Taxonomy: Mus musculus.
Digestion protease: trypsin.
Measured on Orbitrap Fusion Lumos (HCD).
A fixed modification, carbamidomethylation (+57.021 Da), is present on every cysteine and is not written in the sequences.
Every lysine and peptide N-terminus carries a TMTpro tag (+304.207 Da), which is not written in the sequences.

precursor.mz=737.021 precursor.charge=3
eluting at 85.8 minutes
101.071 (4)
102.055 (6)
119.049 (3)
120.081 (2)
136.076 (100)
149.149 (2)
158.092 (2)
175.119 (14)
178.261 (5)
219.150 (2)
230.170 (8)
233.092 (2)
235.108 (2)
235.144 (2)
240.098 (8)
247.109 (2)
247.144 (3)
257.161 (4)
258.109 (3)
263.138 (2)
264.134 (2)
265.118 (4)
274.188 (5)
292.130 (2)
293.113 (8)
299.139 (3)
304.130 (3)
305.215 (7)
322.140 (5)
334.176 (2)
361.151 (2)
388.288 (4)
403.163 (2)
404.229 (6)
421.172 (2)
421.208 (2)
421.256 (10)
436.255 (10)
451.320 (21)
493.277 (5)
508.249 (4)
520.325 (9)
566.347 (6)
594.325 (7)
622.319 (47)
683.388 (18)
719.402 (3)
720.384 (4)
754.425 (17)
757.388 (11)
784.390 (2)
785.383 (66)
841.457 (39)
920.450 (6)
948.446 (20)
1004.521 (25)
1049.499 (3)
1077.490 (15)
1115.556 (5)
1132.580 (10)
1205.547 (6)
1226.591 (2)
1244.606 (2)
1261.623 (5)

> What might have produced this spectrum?
MGEYYEQYSAYVFVR (0.90)

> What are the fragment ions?
101.071 Q immonium
102.055 E immonium
120.081 F immonium
136.076 Y immonium
158.092 y(1)-NH3
175.119 y(1)
219.150 internal VF-CO
235.108 internal AY
235.144 internal YV-CO
240.098 internal EQ-H2O
247.144 internal VF
257.161 y(2)-NH3
258.109 internal EQ
263.138 internal YV
264.134 internal QY-CO
265.118 internal EY-CO
274.188 y(2)
292.130 internal QY
293.113 internal EY
304.130 internal YSA-H2O
305.215 cleaved tag
322.140 internal YSA
334.176 internal AYV
403.163 internal YEQ-H2O
404.229 y(3)-NH3
421.172 internal YEQ
421.208 internal SAYV
421.256 y(3)
436.255 b(1)
493.277 b(2)
520.325 y(4)
594.325 a(3)
622.319 b(3)
683.388 y(5)
754.425 y(6)
757.388 a(4)
785.383 b(4)
841.457 y(7)
920.450 a(5)
948.446 b(5)
1004.521 y(8)
1049.499 a(6)
1077.490 b(6)
1115.556 y(9)-NH3
1132.580 y(9)
1205.547 b(7)
1244.606 y(10)-NH3
1261.623 y(10)

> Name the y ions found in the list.
y1, y2, y3, y4, y5, y6, y7, y8, y9 and y10.

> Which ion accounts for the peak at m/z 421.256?
The peak at m/z 421.256 comes from y(3), that is, the last 3 residues (FVR), charge 1+.

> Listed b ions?
b1, b2, b3, b4, b5, b6 and b7.

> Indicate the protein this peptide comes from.
Myomesin-1 (Myom1, Q62234), residues 466 to 480.